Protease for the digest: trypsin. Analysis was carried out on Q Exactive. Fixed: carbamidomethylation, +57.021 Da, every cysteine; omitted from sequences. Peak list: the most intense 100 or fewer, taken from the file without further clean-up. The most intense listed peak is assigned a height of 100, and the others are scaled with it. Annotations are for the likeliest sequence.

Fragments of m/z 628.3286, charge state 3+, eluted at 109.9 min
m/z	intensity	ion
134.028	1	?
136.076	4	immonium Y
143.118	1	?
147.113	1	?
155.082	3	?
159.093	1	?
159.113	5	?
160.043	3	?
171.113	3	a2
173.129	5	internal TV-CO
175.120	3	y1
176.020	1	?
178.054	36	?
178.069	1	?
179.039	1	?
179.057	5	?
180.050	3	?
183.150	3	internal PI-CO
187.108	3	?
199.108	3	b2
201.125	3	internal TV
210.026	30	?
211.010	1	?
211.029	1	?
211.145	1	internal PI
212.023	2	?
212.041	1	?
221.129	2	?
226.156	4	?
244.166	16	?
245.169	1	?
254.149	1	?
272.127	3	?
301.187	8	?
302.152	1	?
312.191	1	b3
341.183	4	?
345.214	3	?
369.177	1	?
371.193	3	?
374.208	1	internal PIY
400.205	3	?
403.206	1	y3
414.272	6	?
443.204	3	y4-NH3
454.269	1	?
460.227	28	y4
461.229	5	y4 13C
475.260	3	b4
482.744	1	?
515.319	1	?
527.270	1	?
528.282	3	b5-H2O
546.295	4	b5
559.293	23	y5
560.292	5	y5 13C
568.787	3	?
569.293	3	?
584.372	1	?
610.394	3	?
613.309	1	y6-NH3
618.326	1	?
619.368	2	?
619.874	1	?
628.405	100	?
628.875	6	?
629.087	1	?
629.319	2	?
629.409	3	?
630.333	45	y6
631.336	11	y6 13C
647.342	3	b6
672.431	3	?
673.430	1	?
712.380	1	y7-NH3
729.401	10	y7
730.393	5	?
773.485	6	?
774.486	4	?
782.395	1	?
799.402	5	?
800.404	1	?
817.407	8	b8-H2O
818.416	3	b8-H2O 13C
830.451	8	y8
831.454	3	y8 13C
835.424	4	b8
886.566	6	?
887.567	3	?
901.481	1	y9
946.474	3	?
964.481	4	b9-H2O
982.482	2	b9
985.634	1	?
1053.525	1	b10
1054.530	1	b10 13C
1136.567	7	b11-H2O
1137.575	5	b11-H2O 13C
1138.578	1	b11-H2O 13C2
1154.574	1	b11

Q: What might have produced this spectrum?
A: TPIYATTSFATVAVGNNR 99%

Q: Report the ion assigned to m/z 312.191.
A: m/z 312.191: b3, the first 3 residues (TPI), charge 1+.

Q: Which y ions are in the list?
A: y1, y3, y4, y5, y6, y7, y8 and y9.